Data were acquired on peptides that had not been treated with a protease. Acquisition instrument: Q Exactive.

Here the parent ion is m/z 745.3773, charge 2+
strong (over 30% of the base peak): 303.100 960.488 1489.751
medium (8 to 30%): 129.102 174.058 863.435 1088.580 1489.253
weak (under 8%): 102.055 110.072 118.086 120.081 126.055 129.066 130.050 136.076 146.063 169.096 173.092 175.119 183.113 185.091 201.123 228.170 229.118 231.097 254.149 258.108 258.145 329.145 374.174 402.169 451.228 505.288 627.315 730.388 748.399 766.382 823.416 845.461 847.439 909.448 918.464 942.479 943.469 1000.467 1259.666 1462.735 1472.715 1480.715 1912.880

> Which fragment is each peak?
y2 +PD = 231.10, y7 = 766.38, y8 +P = 863.44, y9 +P = 960.49, y10 +K = 1088.58, b1 +[Acetyl]-M = 174.06, b2 +E = 303.10, b3 +V = 402.17, b5 +KP = 627.32, y9-H2O = 942.48, y9-NH3 = 943.47, a1 = 146.06, a3 = 374.17, parent = 1489.75, int(EV-CO) = 201.12, int(VK) = 228.17, int(EV) = 229.12, int(PPPGR) = 505.29, imm E = 102.06

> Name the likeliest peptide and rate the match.
[Acetyl]-MEVKPPPGRPQPD
Certainty: 0.99
Other possibilities: nothing close

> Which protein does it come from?
Heterogeneous nuclear ribonucleoprotein A3 (Hnrnpa3, Q8BG05), residues 1 to 13.

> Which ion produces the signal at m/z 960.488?
The peak at m/z 960.488 is assigned to y9, which represents the last 9 residues (PPPGRPQPD), charge 1+.

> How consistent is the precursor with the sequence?
Taking 745.3770 as the calculated m/z, the error equals +0.4 ppm.

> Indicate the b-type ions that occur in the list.
b1, b2, b3 and b5.